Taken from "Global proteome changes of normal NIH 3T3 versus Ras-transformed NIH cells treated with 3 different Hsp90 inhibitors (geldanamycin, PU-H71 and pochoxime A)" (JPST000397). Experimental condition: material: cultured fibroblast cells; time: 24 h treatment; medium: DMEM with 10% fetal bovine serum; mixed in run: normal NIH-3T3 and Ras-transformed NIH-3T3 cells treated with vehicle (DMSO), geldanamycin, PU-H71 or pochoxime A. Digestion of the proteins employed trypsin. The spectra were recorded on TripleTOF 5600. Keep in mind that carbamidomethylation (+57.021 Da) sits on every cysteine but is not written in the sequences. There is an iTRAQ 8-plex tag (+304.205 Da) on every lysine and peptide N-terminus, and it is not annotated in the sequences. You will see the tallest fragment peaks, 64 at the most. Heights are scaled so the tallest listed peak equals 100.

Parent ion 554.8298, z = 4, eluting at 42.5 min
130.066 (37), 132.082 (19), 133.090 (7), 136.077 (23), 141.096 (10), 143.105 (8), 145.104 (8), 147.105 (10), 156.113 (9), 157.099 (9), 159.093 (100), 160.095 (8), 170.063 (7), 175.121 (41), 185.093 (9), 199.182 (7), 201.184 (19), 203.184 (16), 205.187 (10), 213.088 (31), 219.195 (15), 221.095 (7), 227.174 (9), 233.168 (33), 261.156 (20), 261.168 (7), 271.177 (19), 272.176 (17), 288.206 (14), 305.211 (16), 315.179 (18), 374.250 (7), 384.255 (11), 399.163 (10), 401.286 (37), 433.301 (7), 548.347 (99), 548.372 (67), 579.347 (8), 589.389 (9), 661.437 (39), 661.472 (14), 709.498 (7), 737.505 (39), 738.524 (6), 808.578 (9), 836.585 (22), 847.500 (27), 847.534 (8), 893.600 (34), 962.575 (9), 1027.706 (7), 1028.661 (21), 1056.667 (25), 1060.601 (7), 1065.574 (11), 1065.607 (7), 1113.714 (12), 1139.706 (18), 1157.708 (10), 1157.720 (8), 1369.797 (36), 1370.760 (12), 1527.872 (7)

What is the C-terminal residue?
The residue is arginine (R).

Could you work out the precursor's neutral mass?
The neutral mass is 2215.290 Da, from (m/z − 1.00728) × 4.

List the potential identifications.
KVGYTPDWIFLLR (confident, 99%)

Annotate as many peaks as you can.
{"immonium W": 159.09, "y4+": 548.35, "y1+": 175.12, "b1+": 737.51, "y5+": 661.44, "y3+": 401.29, "b7+": 1369.80, "b3+": 893.60, "PD internal": 213.09, "b4+": 1056.67, "immonium Y": 136.08, "b2+": 836.59, "y2-NH3+": 271.18, "b5-H2O+": 1139.71, "cleaved tag": 305.21, "y2+": 288.21, "y3-NH3+": 384.26, "b5+": 1157.71, "PDW internal": 399.16, "PD-CO internal": 185.09, "VG internal": 157.10, "LL internal": 227.17, "a2+": 808.58, "immonium W M+1": 160.10, "y6+": 847.53, "LL-CO internal": 199.18}

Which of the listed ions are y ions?
y1, y2, y3, y4, y5 and y6.

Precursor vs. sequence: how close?
The mass error is -3.5 ppm, as the calculated m/z is 554.8317.

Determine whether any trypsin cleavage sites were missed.
1 left uncut: after K1.

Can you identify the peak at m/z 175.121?
Peak at m/z 175.121, assigned y1+: the last residue (R), charge 1+.